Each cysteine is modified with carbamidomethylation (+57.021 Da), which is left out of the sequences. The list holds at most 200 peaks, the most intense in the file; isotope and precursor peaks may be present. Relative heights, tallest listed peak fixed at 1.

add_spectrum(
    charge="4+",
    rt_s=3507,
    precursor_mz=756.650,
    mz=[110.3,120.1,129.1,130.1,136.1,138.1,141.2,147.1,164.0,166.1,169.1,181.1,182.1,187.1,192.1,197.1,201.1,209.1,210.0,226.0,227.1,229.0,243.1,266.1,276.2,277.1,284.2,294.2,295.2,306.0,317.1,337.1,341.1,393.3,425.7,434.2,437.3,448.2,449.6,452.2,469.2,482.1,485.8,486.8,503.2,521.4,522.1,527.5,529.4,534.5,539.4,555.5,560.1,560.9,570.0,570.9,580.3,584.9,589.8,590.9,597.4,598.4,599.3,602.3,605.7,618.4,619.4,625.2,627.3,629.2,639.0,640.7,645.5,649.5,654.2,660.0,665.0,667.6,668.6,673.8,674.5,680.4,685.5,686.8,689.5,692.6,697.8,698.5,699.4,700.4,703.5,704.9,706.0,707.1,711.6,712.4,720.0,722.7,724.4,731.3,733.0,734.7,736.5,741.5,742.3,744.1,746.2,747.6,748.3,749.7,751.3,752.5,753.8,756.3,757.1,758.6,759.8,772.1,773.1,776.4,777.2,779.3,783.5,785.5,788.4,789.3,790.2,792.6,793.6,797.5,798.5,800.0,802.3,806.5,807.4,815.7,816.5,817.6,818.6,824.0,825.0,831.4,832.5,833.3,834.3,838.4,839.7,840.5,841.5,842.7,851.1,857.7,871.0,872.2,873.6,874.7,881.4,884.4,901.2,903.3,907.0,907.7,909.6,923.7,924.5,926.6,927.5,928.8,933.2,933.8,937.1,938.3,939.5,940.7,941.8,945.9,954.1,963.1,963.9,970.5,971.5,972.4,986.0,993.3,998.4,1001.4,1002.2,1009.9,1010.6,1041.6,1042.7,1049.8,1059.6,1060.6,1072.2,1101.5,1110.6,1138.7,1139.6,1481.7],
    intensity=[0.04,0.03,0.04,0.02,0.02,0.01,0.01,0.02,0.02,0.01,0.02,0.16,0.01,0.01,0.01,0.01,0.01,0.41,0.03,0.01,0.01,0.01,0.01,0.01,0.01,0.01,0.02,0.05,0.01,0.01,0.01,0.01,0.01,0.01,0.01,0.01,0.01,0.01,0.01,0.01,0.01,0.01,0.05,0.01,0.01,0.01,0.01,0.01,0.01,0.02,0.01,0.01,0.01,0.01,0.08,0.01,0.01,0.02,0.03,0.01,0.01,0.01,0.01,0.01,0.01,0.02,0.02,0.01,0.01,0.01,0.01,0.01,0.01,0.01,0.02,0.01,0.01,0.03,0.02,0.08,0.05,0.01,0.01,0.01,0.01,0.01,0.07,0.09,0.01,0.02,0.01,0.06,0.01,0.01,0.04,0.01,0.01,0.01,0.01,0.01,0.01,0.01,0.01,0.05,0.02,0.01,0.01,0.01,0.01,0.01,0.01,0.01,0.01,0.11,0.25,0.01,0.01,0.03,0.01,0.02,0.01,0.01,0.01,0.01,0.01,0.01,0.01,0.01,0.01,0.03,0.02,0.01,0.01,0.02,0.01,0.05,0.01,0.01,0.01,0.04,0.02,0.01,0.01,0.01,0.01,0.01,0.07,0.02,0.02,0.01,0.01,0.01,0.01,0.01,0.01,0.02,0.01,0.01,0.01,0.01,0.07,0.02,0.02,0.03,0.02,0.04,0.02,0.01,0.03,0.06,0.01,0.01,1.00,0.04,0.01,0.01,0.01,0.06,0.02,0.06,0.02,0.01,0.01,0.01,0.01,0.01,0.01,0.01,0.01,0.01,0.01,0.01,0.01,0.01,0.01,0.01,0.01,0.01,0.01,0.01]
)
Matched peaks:
939.5 → y26^3+
209.1 → b2
181.1 → a2
698.5 → y6
673.8 → b13^2+
839.7 → y15^2+
907.0 → y25^3+
294.2 → y2
741.5 → y13^2+
815.7 → b16^2+
926.6 → y8
129.1 → y1-H2O
923.7 → y17^2+
589.8 → b11^2+
772.1 → b15^2+
120.1 → Imm-F
797.5 → y7
584.9 → y10^2+
147.1 → y1
927.5 → y8 iso1
699.4 → y6 iso1
First choice: HAPPPRPQPAEPAPVSPENKEVTGFVFK
P(correct): 99%
PTMs: none
Molecular formula: C139H211N37O39
Explained intensity: 46%
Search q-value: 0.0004

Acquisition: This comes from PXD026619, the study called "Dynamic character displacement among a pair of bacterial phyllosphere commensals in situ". The study covers Rhizobium sp. Leaf68 and Sphingomonas sp. Leaf257. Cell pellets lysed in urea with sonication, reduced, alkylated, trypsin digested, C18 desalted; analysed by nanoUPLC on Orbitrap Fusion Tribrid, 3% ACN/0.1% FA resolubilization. The peptides result from digestion with trypsin. MS2 spectra: HCD, acquired on Orbitrap Fusion. Fragment m/z values are accurate only to about 0.5.